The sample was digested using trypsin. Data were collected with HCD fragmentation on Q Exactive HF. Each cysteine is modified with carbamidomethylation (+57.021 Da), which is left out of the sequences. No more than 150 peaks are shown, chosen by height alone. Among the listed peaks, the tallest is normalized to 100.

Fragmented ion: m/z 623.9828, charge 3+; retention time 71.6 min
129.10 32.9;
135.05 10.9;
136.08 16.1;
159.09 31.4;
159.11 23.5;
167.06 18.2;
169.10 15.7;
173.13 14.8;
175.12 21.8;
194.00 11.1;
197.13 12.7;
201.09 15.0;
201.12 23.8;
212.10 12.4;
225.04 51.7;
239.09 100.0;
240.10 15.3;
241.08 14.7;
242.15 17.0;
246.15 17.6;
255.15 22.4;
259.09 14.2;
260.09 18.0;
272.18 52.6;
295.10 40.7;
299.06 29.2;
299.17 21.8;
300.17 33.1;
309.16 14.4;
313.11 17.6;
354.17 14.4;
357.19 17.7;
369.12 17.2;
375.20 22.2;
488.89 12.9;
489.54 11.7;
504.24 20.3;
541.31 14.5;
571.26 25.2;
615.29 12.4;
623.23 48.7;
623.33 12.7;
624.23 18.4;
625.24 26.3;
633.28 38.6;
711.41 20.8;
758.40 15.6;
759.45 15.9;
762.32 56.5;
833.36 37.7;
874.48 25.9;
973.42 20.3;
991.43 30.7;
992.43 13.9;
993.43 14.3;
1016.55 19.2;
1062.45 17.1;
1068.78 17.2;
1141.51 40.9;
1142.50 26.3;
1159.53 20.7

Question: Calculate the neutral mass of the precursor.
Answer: The neutral mass is 1868.927 Da, from (m/z − 1.00728) × 3.

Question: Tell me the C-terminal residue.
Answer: Arginine, R.

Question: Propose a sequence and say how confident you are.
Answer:
1. WLLQGIPAGTAEEEEAR, probability 99%

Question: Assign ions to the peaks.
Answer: y1 at 175.12, y2 at 246.15, y3 at 375.20, y4 at 504.24, y5 at 633.28, y6 at 762.32, y7 at 833.36, y9 at 991.43, y11 at 1159.53, b2 at 300.17, b4 at 541.31, b6 at 711.41, y3-H2O at 357.19, y9-H2O at 973.42, y11-H2O at 1141.51, y11-H2O++ at 571.26, a2 at 272.18, PA internal at 169.10, AE internal at 201.09, LQ internal at 242.15, EE internal at 259.09, LQG internal at 299.17, imm W at 159.09, y9 isotope at 992.43, y9 2nd isotope at 993.43, y11-H2O isotope at 1142.50